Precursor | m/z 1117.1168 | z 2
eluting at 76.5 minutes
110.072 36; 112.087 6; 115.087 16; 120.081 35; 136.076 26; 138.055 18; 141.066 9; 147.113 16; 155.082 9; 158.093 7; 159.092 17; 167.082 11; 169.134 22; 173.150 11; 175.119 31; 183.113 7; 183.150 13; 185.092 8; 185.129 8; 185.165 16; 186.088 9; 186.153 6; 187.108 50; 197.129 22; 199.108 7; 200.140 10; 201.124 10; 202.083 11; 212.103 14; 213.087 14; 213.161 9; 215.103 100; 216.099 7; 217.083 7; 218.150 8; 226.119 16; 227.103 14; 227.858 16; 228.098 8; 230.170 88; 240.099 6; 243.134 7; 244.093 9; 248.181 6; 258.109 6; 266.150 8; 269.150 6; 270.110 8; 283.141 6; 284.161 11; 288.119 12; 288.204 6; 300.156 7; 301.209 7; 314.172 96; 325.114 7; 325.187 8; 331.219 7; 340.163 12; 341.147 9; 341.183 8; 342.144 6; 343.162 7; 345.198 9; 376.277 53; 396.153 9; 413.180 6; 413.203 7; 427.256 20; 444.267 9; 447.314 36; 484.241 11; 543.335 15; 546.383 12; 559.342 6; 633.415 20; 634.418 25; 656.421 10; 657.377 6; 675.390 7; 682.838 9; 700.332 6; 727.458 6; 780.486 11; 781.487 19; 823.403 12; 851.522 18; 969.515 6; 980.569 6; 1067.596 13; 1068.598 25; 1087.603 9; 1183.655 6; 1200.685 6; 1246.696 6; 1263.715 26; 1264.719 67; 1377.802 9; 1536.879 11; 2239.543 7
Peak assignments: y(1) +K(tmt) at 376.28, y(2) +A at 447.31, y(3) +V at 546.38, y(4) +S at 633.42, y(5) +F at 780.49, y(6) +A at 851.52, y(7) +E at 980.57, y(8) +S at 1067.60, y(10) +PV at 1263.72, b(2) +DV at 215.10, b(3) +V at 314.17, b(4) +I at 427.26, y(10)-NH3 at 1246.70, a(2) at 187.11, int PVS-H2O at 266.15, int SEA-H2O at 270.11, int PVS at 284.16, int SEA at 288.12, int PVSE at 413.20, int PVSEA at 484.24, immonium F at 120.08, cleaved tag at 230.17
Peptide call: DVVIANSGTLPVSEAFSVAK(tmt) - 99%
Error: -0.6 ppm; Cleavages seen: 12 of 19; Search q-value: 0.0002; Measured neutral mass: 2232.219 Da; Stretches of unproven order: D1-V2, A5-L10, P11-V12

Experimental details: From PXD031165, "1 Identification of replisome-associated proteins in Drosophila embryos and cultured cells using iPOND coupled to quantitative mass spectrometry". The sample was taken from Drosophila melanogaster. Conditions of this sample: extract: iPOND streptavidin pull-down of EdU-labelled nascent chromatin; multiplexed conditions: EdU pulse and thymidine chase replicates. The peptides come from proteins digested with trypsin. Fragmentation technique: HCD.